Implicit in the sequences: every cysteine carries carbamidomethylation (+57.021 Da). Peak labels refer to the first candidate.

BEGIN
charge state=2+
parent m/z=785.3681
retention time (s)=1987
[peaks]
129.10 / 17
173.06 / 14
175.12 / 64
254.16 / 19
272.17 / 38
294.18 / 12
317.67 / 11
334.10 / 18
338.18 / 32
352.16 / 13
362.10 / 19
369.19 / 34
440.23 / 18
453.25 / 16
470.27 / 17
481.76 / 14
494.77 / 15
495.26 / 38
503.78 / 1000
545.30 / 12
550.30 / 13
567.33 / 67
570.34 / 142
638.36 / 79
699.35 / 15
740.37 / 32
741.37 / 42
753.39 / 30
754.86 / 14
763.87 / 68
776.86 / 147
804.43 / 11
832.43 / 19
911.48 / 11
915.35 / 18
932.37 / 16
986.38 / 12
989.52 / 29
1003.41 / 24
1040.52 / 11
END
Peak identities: 175.12: y(1) +R; 470.27: y(4) +PPT; 567.33: y(5) +P; 638.36: y(6) +A; 753.39: y(7) +D; 503.78: y(9)^2 +PR; 699.35: y(12)^2 +FED; 173.06: b(1) +[Carbamyl]-E; 932.37: b(7); 1003.41: b(8) +A; 453.25: y(4)-NH3; 550.30: y(5)-NH3; 989.52: y(9)-NH3; 494.77: y(9)-H2O^2; 495.26: y(9)-NH3^2; 915.35: b(7)-NH3; 986.38: b(8)-NH3; 776.86: p-NH3^2; 254.16: PR internal; 369.19: DPR internal; 440.23: PRDA internal
Interpretation: [Carbamyl]-EFEDPRDAPPPTR 98%
Calculated monoisotopic mass: 1568.7219 Da | Precursor mass error: -0.2 ppm | Matched intensity: 76% | Bonds covered: 7 of 12 | From protein: U1 small nuclear ribonucleoprotein 70 kDa (SNRNP70, P08621) | Protein positions: 47-59 | Organism: Homo sapiens | Precursor neutral mass: 1568.722 Da | Stretches of unproven order: F2-D4, P5-R6, P10-T12

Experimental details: Organism: Homo sapiens. Sample conditions: clinical group: histologically normal; time: adult; material: CD4+ T cells; extract: basic reversed-phase peptide fractionation; method: basic reversed-phase fractionation, LTQ Orbitrap Elite; fraction: 06. Peptides were generated by digestion with trypsin. Precursors were fragmented using HCD.